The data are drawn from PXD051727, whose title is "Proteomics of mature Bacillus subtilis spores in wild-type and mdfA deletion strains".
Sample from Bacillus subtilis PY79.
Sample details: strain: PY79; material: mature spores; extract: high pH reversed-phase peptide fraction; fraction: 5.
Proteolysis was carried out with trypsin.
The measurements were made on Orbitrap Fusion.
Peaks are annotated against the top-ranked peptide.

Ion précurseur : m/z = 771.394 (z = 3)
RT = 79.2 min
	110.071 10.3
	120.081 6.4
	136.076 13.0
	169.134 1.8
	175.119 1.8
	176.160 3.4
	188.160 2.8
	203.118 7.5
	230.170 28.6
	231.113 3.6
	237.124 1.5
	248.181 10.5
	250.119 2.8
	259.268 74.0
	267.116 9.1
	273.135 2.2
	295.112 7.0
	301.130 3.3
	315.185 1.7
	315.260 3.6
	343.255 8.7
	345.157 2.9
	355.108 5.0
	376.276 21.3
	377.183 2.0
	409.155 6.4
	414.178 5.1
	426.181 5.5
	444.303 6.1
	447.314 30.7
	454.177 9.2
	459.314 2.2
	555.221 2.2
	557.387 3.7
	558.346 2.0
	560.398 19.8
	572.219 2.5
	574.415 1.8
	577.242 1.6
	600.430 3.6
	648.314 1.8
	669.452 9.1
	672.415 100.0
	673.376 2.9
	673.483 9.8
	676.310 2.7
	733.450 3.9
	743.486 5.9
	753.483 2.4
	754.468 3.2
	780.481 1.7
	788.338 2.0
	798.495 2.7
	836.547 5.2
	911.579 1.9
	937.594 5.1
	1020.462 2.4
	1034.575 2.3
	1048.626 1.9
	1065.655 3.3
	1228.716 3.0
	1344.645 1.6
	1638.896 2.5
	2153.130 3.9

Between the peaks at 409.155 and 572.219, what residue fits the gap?
A residue mass of 163.063, that of tyrosine (Y), matches the observed gap of 163.064.

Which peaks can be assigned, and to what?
{"447.31": "y2", "230.17": "intact tag", "376.28": "y1", "560.40": "y3", "136.08": "imm(Y)", "110.07": "imm(H)", "673.48": "y4", "267.12": "a2", "295.11": "b2", "409.16": "b3", "120.08": "imm(F)", "836.55": "y5", "937.59": "y6", "414.18": "internal-FEH", "231.11": "b2-CH4SO", "1065.66": "y7", "1228.72": "y8", "345.16": "b3-CH4SO", "572.22": "b4", "1020.46": "b8-CH4SO", "377.18": "internal-NYV", "1048.63": "y7-NH3", "577.24": "internal-FEHY"}

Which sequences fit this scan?
M(ox)FNYVFEHYQTYLIAK(tmt) (prob. 0.99)

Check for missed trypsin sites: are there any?
Zero.

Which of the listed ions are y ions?
y1, y2, y3, y4, y5, y6, y7 and y8.

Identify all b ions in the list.
b2, b3 and b4.